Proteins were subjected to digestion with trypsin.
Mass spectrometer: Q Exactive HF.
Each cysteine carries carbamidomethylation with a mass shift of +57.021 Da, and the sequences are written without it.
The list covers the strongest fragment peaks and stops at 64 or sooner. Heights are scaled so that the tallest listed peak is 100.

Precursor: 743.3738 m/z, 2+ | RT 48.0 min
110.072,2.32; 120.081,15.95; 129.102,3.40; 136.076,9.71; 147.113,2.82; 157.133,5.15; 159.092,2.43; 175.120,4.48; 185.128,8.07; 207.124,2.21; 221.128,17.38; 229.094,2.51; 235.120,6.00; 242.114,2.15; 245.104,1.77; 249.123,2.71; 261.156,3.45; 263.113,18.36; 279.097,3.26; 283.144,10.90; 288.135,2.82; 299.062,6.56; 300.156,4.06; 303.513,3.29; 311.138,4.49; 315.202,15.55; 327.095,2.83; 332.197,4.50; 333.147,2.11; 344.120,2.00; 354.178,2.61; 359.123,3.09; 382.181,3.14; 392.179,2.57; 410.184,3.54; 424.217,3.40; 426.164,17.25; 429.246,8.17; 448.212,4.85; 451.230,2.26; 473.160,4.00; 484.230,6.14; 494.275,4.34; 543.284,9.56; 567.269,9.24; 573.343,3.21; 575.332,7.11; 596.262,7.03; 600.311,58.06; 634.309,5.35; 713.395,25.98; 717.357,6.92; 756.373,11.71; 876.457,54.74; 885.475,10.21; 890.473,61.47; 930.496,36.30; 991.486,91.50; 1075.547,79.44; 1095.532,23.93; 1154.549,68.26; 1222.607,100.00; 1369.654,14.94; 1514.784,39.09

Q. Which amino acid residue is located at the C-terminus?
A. K = lysine.

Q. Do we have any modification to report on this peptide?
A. No, none.

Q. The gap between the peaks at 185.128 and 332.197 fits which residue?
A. Gap: 147.069 | Match: phenylalanine (F) | Residue mass: 147.068

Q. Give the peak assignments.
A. y1 147.113, y3 315.202, y4 429.246, y5 543.284, y6 600.311, y7 713.395, y8 876.457, y9 991.486, y10 1154.549, b2 185.128, b3 332.197, y1-H2O 129.102, a2 157.133, internal DYI 392.179, internal FYD 426.164, F immonium 120.081, Y immonium 136.076

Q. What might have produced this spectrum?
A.
  LAFYDYIGNNPAK, firm, 99%

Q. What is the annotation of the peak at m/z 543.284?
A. The annotation at m/z 543.284 is y5, which stands for the last 5 residues (NNPAK), charge 1+.